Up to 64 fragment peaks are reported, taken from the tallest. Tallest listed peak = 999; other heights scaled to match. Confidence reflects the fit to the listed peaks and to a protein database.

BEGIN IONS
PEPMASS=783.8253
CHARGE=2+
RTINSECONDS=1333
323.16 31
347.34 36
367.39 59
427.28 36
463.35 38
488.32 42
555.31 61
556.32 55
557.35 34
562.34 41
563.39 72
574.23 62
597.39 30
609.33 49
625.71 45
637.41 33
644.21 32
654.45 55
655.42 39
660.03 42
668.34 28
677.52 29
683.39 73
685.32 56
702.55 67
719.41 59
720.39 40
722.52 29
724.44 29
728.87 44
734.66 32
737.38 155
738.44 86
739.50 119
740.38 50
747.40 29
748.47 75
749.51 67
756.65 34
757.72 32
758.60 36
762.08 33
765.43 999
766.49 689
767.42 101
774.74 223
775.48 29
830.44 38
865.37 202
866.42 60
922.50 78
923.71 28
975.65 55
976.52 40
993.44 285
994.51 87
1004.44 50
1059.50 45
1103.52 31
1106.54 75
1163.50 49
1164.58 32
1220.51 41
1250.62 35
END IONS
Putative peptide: SNDSGIQQC[Propionamide]SEDGR
Confidence: 90%
Molecular formula: C58H95N21O28S | Monoisotopic mass: 1565.6376 Da | Mass error: -1.0 ppm | Cleavages seen: 8 of 13 | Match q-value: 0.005 | Measured neutral mass: 1565.636 Da | Residues whose order the peaks leave open: S1-D3, S10-E11, D12-R14
What each peak is: 347.34 (y3), 563.39 (y5), 737.38 (y6), 865.37 (y7), 993.44 (y8), 1106.54 (y9), 1163.50 (y10), 1250.62 (y11), 574.23 (b6), 830.44 (b8), 1004.44 (b9), 1220.51 (b11), 719.41 (y6-H2O), 685.32 (b7-NH3), 774.74 (prec-H2O++), 738.44 (y6 13C), 866.42 (y7 13C), 994.51 (y8 13C), 1164.58 (y10 13C)

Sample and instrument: Sample source (organism): Mus musculus. Part of a tissue atlas of mouse protein expression and phosphorylation across nine tissues. These runs hold brain protein expression profiled by GeLC-MS, with 12 gel slices, and testis phosphoproteome profiled by SCX fractionation and IMAC enrichment, with 12 fractions each injected twice. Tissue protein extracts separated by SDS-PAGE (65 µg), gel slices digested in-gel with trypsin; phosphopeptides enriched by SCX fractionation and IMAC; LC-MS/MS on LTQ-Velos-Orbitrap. Conditions of this sample: run type: fraction series; material: brain; extract: whole proteome, in-gel tryptic digest; fraction: 5. The protein sample was treated with trypsin for digestion. The data were collected using CID fragmentation. Fragments were measured at unit resolution, so match them within 0.5 m/z.